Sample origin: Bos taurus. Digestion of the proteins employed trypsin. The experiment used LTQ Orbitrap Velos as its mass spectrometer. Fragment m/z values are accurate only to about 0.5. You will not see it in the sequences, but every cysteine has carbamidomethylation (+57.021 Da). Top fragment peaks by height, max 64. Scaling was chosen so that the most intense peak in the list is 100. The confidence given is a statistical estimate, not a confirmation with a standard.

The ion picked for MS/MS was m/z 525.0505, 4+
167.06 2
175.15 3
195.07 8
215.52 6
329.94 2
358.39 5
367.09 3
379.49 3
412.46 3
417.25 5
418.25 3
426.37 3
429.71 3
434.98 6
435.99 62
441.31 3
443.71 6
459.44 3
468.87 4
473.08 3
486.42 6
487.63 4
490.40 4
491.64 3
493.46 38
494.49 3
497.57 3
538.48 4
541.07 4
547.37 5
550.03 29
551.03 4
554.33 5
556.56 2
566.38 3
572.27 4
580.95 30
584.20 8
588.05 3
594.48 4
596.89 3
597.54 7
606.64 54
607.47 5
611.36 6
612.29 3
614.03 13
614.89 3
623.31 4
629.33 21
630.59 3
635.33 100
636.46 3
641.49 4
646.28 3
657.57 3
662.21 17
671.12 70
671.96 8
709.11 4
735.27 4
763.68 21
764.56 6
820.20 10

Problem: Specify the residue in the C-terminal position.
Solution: Arginine (R).

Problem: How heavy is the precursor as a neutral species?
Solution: 2096.173 Da, which is the difference m/z − 1.00728 multiplied by 4.

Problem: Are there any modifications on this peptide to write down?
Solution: No reportable modification.

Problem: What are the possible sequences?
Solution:
1. GHYTIGKEIIDLVLDRVR	high, 99%

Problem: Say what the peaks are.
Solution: 175.15 -> y1; 435.99 -> y7^2; 493.46 -> y8^2; 550.03 -> y9^2; 606.64 -> y10^2; 763.68 -> y13^2; 820.20 -> y14^2; 580.95 -> y15^3; 635.33 -> y16^3; 195.07 -> b2; 572.27 -> b5; 629.33 -> b6; 614.03 -> b11^2; 167.06 -> a2; 671.12 -> y11^2 or b12^2

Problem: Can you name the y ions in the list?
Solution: y1, y7, y8, y9, y10, y13, y14, y15 and y16.

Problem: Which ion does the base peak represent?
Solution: m/z 635.33: y16^3, the last 16 residues (YTIGKEIIDLVLDRVR), charge 3+.